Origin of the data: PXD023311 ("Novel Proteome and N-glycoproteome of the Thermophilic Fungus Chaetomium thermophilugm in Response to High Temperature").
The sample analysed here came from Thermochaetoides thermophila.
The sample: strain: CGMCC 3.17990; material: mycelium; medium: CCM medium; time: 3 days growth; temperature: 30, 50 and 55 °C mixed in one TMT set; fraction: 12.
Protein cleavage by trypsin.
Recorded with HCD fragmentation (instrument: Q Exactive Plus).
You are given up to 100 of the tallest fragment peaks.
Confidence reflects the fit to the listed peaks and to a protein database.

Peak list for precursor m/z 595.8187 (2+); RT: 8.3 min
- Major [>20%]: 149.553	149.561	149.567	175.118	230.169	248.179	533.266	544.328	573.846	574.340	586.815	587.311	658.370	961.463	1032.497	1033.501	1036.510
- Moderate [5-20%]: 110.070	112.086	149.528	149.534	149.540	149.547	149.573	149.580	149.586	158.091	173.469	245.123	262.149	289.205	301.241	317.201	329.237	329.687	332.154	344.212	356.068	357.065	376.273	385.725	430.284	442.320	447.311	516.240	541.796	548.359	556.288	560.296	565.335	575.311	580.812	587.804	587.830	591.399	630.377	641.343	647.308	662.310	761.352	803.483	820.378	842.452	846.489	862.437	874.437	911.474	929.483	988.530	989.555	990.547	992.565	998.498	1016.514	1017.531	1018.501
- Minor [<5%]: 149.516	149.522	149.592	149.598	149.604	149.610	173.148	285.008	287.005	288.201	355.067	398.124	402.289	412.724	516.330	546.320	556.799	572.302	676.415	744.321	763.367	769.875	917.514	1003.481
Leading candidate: [TMT6plex]-SLNNPSSSR, probability 99%
Mods: a TMT 6/10/11-plex tag on the N-terminus | Chemical formula: C45[13C]4H84N15[15N]O18 | Mass error: -2.1 ppm | Explained intensity: 35% | Backbone bonds with an ion: 7 of 8 | Protein's organism: Chaetomium thermophilum | Neutral mass: 1189.623 Da | Order taken from the database: P5-S6
Annotation: 112.086 imm R-NH3 | 158.091 y(1)-NH3 | 175.118 y(1) | 230.169 tag ion | 245.123 y(2)-NH3 | 262.149 y(2) | 289.205 a(1) | 317.201 b(1) | 332.154 y(3)-NH3 | 402.289 a(2) | 430.284 b(2) | 516.240 y(5)-NH3 | 516.330 a(3) | 533.266 y(5) | 544.328 b(3) | 586.815 p-H2O++ | 587.311 p-H2O++ isotope | 630.377 a(4) | 641.343 b(4)-NH3 | 647.308 y(6) | 658.370 b(4) | 744.321 y(7)-NH3 | 761.352 y(7) | 842.452 b(6) | 874.437 y(8) | 911.474 b(7)-H2O | 929.483 b(7) | 998.498 b(8)-H2O | 1016.514 b(8)